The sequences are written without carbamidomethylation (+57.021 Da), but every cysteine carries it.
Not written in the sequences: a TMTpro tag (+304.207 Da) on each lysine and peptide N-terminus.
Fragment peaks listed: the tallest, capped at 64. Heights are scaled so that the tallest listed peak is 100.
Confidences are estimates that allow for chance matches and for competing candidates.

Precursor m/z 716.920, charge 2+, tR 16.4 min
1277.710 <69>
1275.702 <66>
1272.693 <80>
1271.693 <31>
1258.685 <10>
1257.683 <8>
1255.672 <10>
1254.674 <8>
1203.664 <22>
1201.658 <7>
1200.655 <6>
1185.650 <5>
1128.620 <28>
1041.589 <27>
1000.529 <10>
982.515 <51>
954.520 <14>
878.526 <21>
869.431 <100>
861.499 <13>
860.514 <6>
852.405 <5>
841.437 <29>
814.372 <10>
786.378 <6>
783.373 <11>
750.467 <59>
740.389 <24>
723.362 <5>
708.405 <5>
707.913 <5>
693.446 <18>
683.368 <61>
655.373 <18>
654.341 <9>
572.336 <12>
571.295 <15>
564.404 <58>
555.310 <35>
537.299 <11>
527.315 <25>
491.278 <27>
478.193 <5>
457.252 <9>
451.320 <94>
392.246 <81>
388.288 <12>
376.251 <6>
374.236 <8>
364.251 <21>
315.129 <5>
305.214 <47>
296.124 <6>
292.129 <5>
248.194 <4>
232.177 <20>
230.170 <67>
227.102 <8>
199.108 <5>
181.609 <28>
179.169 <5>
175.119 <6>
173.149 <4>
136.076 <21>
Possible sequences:
#1 SYQGELK - near certain, 99%
Mods: only the fixed ones; Formula: C52[13C]14H107N11[15N]4O19; Share of listed intensity explained: 58%; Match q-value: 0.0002; Species: Homo sapiens
Peak assignments:
1277.710 <69> ?
1275.702 <66> ?
1272.693 <80> ?
1271.693 <31> ?
1258.685 <10> ?
1257.683 <8> ?
1255.672 <10> ?
1254.674 <8> ?
1203.664 <22> ?
1201.658 <7> ?
1200.655 <6> ?
1185.650 <5> ?
1128.620 <28> ?
1041.589 <27> y6
1000.529 <10> ?
982.515 <51> b6
954.520 <14> a6
878.526 <21> y5
869.431 <100> b5
861.499 <13> y5-NH3
860.514 <6> y5-H2O
852.405 <5> b5-NH3
841.437 <29> a5
814.372 <10> ?
786.378 <6> ?
783.373 <11> ?
750.467 <59> y4
740.389 <24> b4
723.362 <5> b4-NH3
708.405 <5> precursor-NH3^2
707.913 <5> precursor-H2O^2
693.446 <18> y3
683.368 <61> b3
655.373 <18> a3
654.341 <9> ?
572.336 <12> ?
571.295 <15> ?
564.404 <58> y2
555.310 <35> b2
537.299 <11> b2-H2O
527.315 <25> a2
491.278 <27> ?
478.193 <5> int. YQGE
457.252 <9> ?
451.320 <94> y1
392.246 <81> b1
388.288 <12> ?
376.251 <6> ?
374.236 <8> ?
364.251 <21> a1
315.129 <5> int. QGE
305.214 <47> intact tag
296.124 <6> ?
292.129 <5> int. YQ
248.194 <4> ?
232.177 <20> ?
230.170 <67> ?
227.102 <8> ?
199.108 <5> ?
181.609 <28> ?
179.169 <5> ?
175.119 <6> ?
173.149 <4> ?
136.076 <21> immonium Y

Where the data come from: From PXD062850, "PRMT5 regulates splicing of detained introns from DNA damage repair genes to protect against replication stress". Species sampled: Homo sapiens. The study asks why Merkel cell carcinoma cells are sensitive to PRMT5 inhibition. Cells were treated with a PRMT5 inhibitor for 4, 8 or 12 days and profiled by multiplexed TMT proteomics, alongside CRISPR screening and transcriptome analysis of detained intron splicing. Digestion of the proteins employed trypsin. Fragmentation by HCD; spectra measured on Orbitrap Eclipse.